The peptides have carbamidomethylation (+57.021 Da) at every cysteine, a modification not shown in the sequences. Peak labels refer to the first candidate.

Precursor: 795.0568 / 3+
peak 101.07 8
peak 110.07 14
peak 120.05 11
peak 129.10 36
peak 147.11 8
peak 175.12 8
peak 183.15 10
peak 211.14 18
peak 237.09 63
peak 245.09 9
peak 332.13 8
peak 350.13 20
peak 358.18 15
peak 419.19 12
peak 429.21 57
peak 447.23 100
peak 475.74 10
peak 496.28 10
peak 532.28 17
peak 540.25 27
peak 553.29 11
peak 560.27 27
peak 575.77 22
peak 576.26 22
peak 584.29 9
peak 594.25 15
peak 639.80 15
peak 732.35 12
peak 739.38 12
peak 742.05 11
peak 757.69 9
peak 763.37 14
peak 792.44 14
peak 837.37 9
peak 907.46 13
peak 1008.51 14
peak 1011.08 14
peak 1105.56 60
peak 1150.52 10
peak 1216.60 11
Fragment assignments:
- 175.12: y1
- 792.44: y7
- 907.46: y8
- 1008.51: y9
- 1105.56: y10
- 553.29: y10²⁺
- 837.37: b7
- 419.19: b7²⁺
- 475.74: b8²⁺
- 540.25: b9²⁺
- 575.77: b10²⁺
- 639.80: b11²⁺
- 1216.60: y11-NH3
- 101.07: imm(Q)
- 110.07: imm(H)
Possible sequences:
1. KPEDETHLEAQPTDASAQFIR	strong
Mods: none | Formula: C102H159N29O37 | Mass error: +1.4 ppm | Intensity explained: 32% | Bond coverage: 9 of 20 | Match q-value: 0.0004 | Peptide ends: one end was not made by the enzyme | Order not fixed by the main ion series: K1-H7, A15-I20

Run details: Protease used: trypsin. Source instrument: Orbitrap Exploris 480.